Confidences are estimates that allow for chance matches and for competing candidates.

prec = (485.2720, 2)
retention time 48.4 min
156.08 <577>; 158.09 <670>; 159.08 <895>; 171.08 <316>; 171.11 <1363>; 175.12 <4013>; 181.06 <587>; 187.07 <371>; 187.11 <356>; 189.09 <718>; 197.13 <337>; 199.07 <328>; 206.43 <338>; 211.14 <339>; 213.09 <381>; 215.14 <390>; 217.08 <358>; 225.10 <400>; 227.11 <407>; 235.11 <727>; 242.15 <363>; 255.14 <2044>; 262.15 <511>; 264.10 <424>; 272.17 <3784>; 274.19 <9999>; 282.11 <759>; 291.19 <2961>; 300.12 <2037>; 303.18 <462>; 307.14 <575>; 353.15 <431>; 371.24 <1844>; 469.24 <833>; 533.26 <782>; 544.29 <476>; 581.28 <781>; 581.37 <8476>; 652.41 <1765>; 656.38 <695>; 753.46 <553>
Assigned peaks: {"y1-NH3": 158.09, "y1": 175.12, "a2": 189.09, "b2-H2O": 199.07, "internal PL": 211.14, "b2": 217.08, "y2": 274.19, "y5^2": 291.19, "b3-H2O": 300.12, "y5": 581.37, "y6": 652.41, "y7": 753.46}
ID: ESTAPPLVR (prob. 99%)
PTMs: none
Matched intensity: 59%
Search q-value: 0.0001
From protein: Ribose operon repressor RbsR (rbsR, Q9I2F5)
Residues: 328-336
Neutral mass: 968.529 Da

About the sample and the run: Taxonomy: Pseudomonas aeruginosa PAO1. Sample details: material: cells; medium: M9 minimal medium; time: 16 h (mid-log phase). Protease used: trypsin. Tandem mass spectra were obtained on Q Exactive.